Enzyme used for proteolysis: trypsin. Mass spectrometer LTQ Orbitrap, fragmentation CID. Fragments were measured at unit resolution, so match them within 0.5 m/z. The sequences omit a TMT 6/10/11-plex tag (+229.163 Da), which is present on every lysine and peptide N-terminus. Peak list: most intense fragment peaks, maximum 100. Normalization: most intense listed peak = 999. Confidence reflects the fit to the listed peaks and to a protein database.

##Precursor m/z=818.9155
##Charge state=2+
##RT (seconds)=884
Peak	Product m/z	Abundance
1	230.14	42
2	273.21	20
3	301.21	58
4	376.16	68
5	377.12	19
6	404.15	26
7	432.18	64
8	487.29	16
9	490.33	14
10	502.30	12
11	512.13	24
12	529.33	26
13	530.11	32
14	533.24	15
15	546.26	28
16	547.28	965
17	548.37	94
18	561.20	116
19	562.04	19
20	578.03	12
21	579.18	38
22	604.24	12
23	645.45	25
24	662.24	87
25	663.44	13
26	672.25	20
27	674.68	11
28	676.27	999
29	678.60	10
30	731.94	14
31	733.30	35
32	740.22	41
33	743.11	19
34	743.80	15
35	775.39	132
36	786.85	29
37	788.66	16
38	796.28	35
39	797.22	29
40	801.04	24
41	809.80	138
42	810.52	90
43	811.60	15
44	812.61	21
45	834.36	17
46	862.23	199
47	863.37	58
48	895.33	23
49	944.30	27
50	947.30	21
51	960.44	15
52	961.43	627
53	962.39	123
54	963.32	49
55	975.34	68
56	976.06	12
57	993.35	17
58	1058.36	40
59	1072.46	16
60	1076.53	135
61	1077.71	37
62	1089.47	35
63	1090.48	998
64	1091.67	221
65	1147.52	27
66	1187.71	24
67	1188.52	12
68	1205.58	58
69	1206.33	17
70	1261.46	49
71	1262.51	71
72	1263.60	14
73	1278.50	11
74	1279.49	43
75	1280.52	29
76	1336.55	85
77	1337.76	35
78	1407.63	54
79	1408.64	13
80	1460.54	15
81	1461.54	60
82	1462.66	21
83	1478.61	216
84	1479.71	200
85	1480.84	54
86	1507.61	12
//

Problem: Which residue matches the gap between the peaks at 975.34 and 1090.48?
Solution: The residue matching the gap of 115.14 is aspartate (D), residue mass 115.03.

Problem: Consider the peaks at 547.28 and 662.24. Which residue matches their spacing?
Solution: The gap amounts to 114.96; the matching residue is aspartate (D) at residue mass 115.03.

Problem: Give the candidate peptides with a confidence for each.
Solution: AMEDGEIDGNK
Probability correct: 99%
Alternative assignments: none found

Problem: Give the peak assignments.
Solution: 301.21 b1; 376.16 y1; 377.12 y1 M+1; 404.15 a2; 432.18 b2; 529.33 y3-H2O; 547.28 y3; 548.37 y3 M+1; 561.20 b3; 562.04 b3 M+1; 662.24 y4; 663.44 y4 M+1; 676.27 b4; 733.30 b5; 775.39 y5; 809.80 prec-H2O++; 862.23 b6; 863.37 b6 M+1; 961.43 y7; 962.39 y7 M+1; 975.34 b7; 1072.46 b8-H2O; 1076.53 y8; 1077.71 y8 M+1; 1090.48 b8; 1091.67 b8 M+1; 1147.52 b9; 1205.58 y9; 1261.46 b10; 1336.55 y10

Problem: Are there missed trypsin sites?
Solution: Zero.

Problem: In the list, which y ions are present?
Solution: y1, y3, y4, y5, y7, y8, y9 and y10.